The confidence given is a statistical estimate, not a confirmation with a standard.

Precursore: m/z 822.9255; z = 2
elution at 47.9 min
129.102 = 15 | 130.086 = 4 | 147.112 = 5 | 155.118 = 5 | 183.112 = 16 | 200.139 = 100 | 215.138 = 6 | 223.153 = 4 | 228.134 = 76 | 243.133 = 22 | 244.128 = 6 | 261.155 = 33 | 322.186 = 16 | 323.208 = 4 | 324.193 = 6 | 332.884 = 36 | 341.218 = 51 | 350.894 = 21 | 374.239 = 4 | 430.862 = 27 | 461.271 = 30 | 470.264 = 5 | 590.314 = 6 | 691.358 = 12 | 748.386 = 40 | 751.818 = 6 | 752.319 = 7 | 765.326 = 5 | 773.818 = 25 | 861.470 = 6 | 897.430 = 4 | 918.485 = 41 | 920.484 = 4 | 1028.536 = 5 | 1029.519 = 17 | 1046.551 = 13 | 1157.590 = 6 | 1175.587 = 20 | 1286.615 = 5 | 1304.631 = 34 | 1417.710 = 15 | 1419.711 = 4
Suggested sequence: NLLEEQGLGTESINK
ID confidence: 99%
Not ruled out: n/a
Modifications: none | Precursor error: -0.1 ppm | Share of listed intensity explained: 76% | Bonds covered: 13 of 14 | Measured neutral mass: 1643.836 Da
What each peak is: 147.112 = y1 +K, 261.155 = y2 +N, 374.239 = y3 +I, 461.271 = y4 +S, 590.314 = y5 +E, 691.358 = y6 +T, 748.386 = y7 +G, 861.470 = y8 +L, 918.485 = y9 +G, 1046.551 = y10 +Q, 1175.587 = y11 +E, 1304.631 = y12 +E, 1417.710 = y13 +L, 228.134 = b2 +NL, 341.218 = b3 +L, 470.264 = b4 +E, 129.102 = y1-H2O, 130.086 = y1-NH3, 244.128 = y2-NH3, 1028.536 = y10-H2O, 1029.519 = y10-NH3, 1286.615 = y12-H2O, 323.208 = b3-H2O, 324.193 = b3-NH3, 200.139 = a2, 215.138 = internal-LE-CO, 243.133 = internal-LE

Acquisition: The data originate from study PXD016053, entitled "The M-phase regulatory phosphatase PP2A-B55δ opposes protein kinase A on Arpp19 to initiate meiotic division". In terms of species, the sample is from Xenopus laevis. Proteins trypsin-digested overnight, desalted on ZipTip C18; nanoLC (50 cm PepMap C18, 98 min gradient) on Q Exactive Plus, full scan 70,000 resolution, HCD Top20 data-dependent MS/MS. The proteins underwent trypsin digestion. Acquisition instrument: Q Exactive Plus.